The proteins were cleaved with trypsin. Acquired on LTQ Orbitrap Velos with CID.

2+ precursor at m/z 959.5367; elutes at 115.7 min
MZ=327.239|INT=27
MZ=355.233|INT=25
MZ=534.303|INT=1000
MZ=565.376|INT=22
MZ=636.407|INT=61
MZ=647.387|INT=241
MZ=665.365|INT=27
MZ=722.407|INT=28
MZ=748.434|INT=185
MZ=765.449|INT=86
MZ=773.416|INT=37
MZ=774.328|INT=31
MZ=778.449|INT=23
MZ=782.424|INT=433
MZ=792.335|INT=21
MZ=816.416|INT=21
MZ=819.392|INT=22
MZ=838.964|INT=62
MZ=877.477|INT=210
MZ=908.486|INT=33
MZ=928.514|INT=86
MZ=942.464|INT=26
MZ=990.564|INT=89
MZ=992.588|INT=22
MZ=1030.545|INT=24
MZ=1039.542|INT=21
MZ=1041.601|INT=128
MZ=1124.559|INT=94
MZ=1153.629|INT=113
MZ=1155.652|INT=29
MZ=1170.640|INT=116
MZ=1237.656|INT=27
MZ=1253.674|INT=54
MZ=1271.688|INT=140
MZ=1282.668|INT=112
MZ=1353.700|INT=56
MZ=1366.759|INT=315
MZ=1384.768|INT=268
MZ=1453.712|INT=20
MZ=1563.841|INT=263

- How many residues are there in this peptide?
  Residue count: 17.

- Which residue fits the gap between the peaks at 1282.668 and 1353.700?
  A difference of 71.032 is observed; it matches alanine (A), residue mass 71.037.

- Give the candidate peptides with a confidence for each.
  AGLLPLAEYLETLPVYR 99%

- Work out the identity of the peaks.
  327.24 (a4); 355.23 (b4); 534.30 (y4); 636.41 (b7); 647.39 (y5); 748.43 (y6); 765.45 (b8); 773.42 (y13-18^2); 782.42 (y13^2); 838.96 (y14^2); 877.48 (y7); 928.51 (b9); 990.56 (y8); 1041.60 (b10); 1153.63 (y9); 1170.64 (b11); 1253.67 (b12-18); 1271.69 (b12); 1282.67 (y10); 1353.70 (y11); 1366.76 (b13-18); 1384.77 (b13); 1563.84 (y13)

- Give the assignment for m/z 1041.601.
  The m/z 1041.601 peak is b10, meaning the first 10 residues (AGLLPLAEYL), charge 1+.

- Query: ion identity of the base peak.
  That peak, m/z 534.303, is y4: the last 4 residues (PVYR), charge 1+.

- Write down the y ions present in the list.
  y4, y5, y6, y7, y8, y9, y10, y11, y13 and y14.